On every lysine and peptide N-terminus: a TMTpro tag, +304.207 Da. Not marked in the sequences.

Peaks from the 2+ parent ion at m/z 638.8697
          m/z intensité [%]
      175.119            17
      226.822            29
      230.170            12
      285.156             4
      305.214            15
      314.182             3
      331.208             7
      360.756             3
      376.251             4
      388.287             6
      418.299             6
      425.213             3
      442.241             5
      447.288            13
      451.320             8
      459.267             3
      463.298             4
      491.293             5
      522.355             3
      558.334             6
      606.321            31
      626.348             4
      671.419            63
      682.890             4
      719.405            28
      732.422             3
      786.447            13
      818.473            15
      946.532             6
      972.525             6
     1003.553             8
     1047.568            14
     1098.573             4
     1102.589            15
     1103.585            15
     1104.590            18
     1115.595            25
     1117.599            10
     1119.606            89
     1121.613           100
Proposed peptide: WDIVQGVR (confident)
Modified residues: only the fixed ones | Calculated monoisotopic mass: 1275.7260 Da | Precursor error: -0.9 ppm | Explained intensity: 37% | Cleavages seen: 7 of 7 | Neutral mass: 1275.725 Da
Peak labels:
- 175.119: y_1
- 331.208: y_3
- 459.267: y_4
- 558.334: y_5
- 671.419: y_6
- 786.447: y_7
- 491.293: b_1
- 606.321: b_2
- 719.405: b_3
- 818.473: b_4
- 946.532: b_5
- 1003.553: b_6
- 314.182: y_3-NH3
- 442.241: y_4-NH3
- 463.298: a_1
- 285.156: VQG internal
- 305.214: tag ion

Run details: Enzyme: trypsin. Instrument | Orbitrap Fusion Lumos.